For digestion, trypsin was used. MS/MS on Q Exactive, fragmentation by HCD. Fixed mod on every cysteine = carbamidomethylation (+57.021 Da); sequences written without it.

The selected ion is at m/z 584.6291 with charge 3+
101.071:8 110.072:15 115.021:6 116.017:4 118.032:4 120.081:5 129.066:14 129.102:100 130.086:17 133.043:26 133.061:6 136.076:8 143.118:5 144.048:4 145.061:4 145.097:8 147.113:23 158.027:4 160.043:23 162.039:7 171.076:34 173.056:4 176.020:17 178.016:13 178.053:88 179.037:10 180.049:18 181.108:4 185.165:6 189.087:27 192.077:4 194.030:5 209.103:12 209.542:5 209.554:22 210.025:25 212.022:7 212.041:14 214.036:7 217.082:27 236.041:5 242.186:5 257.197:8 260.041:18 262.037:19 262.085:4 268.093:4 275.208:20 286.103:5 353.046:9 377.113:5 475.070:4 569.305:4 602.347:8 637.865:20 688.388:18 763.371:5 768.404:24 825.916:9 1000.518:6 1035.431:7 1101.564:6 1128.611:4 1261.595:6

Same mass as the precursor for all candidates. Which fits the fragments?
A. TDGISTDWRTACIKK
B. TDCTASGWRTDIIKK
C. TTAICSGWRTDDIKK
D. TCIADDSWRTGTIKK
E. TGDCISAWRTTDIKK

Chosen: B (TDCTASGWRTDIIKK). b and y ions matched to peaks: 5 for A, 10 for B, 3 for C, 4 for D and 3 for E.

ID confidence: 99%
Fragment assignments: 129.102 y_1-H2O; 130.086 y_1-NH3; 133.043 C(cam) immonium; 147.113 y_1; 189.087 a_2; 217.082 b_2; 257.197 y_2-H2O; 275.208 y_2; 377.113 b_3; 602.347 y_10++; 637.865 y_11++; 688.388 y_12++; 768.404 y_13++; 825.916 y_14++; 1035.431 b_9